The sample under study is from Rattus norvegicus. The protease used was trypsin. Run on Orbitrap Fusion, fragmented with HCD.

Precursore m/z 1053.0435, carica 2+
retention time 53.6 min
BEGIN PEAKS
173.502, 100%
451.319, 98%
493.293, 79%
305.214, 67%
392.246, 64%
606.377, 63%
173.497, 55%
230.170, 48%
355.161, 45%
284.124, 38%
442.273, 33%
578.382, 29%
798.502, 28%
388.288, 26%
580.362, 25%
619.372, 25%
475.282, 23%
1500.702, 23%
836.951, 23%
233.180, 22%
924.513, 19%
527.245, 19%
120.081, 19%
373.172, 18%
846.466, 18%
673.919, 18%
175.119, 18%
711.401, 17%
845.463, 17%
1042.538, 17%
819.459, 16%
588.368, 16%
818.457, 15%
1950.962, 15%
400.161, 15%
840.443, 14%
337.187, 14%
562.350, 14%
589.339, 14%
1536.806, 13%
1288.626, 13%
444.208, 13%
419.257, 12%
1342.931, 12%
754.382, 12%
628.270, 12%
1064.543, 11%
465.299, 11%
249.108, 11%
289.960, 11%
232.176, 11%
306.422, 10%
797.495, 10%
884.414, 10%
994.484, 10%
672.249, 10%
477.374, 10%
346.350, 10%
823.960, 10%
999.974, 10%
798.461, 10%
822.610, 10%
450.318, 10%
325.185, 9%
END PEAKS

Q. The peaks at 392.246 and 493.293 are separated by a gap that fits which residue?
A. With a residue mass of 101.048, threonine (T) matches the gap of 101.047.

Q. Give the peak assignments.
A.
305.214 whole tag
392.246 b1
451.319 y1
465.299 a2
475.282 b2-18
493.293 b2
562.350 y2-18
578.382 a3
580.362 y2
588.368 b3-18
606.377 b3
711.401 y3
818.457 b5
840.443 y4
1042.538 y6

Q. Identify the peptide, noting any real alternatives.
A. [TMTpro]-STLPDMNTTEMEK[TMTpro]
Conf.: confident
Other candidates: nothing close